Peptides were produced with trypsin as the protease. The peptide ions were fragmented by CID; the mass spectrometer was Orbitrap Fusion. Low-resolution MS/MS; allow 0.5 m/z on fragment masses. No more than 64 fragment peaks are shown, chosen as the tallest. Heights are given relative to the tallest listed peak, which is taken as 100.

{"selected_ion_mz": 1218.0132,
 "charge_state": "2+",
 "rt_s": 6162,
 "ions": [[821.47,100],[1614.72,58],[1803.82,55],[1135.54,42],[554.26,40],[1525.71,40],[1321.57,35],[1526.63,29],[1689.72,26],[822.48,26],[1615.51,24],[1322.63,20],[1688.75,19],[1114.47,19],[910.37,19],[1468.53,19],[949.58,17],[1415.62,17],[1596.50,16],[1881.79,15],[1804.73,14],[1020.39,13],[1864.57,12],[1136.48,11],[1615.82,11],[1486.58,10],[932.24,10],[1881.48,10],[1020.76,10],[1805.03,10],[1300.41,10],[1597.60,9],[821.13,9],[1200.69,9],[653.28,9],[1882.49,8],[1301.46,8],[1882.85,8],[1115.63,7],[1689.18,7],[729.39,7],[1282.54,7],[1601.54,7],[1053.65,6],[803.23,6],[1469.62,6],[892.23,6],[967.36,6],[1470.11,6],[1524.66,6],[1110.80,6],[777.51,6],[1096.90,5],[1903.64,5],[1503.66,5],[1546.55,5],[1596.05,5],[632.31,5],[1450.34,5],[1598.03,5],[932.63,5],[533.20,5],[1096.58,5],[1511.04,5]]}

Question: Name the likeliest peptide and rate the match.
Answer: GDSSDAVDYGFWDAQPAVYEDK 99%

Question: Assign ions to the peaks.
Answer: 533.20 -> b6+, 554.26 -> y4+, 632.31 -> b7+, 653.28 -> y5+, 729.39 -> b8-H2O+, 821.47 -> y7+, 822.48 -> y7+ iso1, 892.23 -> b9-H2O+, 910.37 -> b9+, 949.58 -> y8+, 967.36 -> b10+, 1020.39 -> y9+, 1096.58 -> b11-H2O+, 1114.47 -> b11+, 1115.63 -> b11+ iso1, 1135.54 -> y10+, 1136.48 -> y10+ iso1, 1282.54 -> b12-H2O+, 1300.41 -> b12+, 1301.46 -> b12+ iso1, 1321.57 -> y11+, 1322.63 -> y11+ iso1, 1415.62 -> b13+, 1468.53 -> b14-H2O+, 1469.62 -> b14-H2O+ iso1, 1486.58 -> b14+, 1525.71 -> y13+, 1526.63 -> y13+ iso1, 1614.72 -> b15+, 1688.75 -> y14+, 1803.82 -> y15+, 1804.73 -> y15+ iso1, 1881.79 -> b18+

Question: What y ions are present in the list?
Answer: y4, y5, y7, y8, y9, y10, y11, y13, y14 and y15.